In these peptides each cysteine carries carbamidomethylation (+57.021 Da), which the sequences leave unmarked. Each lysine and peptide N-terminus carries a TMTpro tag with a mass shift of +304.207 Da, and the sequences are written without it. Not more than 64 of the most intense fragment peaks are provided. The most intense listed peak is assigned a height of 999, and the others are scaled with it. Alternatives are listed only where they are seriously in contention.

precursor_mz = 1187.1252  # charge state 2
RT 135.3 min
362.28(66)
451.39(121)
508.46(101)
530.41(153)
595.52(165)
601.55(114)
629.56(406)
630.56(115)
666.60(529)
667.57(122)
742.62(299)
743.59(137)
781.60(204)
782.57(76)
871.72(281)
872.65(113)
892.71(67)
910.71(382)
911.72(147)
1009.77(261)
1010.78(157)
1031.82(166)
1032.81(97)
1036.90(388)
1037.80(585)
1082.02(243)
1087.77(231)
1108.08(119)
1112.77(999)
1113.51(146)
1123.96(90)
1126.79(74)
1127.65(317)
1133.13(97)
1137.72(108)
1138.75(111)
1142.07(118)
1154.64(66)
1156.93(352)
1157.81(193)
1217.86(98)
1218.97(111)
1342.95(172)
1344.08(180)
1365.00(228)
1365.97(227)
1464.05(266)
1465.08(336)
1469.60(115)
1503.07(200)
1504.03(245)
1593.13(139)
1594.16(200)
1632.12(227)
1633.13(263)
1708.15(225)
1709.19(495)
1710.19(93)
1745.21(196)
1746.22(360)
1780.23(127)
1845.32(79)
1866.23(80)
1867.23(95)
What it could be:
- GPAVIECWFVEDASGK, very strong
Molecular formula: C95[13C]14H167N21[15N]4O31S; Precursor error: +1.1 ppm; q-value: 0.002; Observed mass: 2372.236 Da; Order not shown by the fragments: P2-A3
Marked peaks: 362.28 (b1) | 451.39 (y1) | 508.46 (y2) | 530.41 (b3) | 595.52 (y3) | 601.55 (a4) | 629.56 (b4) | 630.56 (b4 13C) | 666.60 (y4) | 667.57 (y4 13C) | 742.62 (b5) | 743.59 (b5 13C) | 781.60 (y5) | 782.57 (y5 13C) | 871.72 (b6) | 872.65 (b6 13C) | 892.71 (y6-H2O) | 910.71 (y6) | 911.72 (y6 13C) | 1009.77 (y7) | 1010.78 (y7 13C) | 1031.82 (b7) | 1032.81 (b7 13C) | 1138.75 (y8-H2O) | 1156.93 (y8) | 1157.81 (y8 13C) | 1217.86 (b8) | 1342.95 (y9) | 1344.08 (y9 13C) | 1365.00 (b9) | 1365.97 (b9 13C) | 1464.05 (b10) | 1503.07 (y10) | 1593.13 (b11) | 1632.12 (y11) | 1633.13 (y11 13C) | 1708.15 (b12) | 1745.21 (y12) | 1866.23 (b14) | 1867.23 (b14 13C)

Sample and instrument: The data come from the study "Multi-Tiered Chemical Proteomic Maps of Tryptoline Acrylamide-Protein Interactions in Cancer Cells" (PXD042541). The biological source of the sample is Homo sapiens. Experimental condition: strain: Ramos; material: cells. Peptides were generated by digestion with trypsin. Fragmentation = CID. Expect fragment mass errors of up to 0.5 m/z.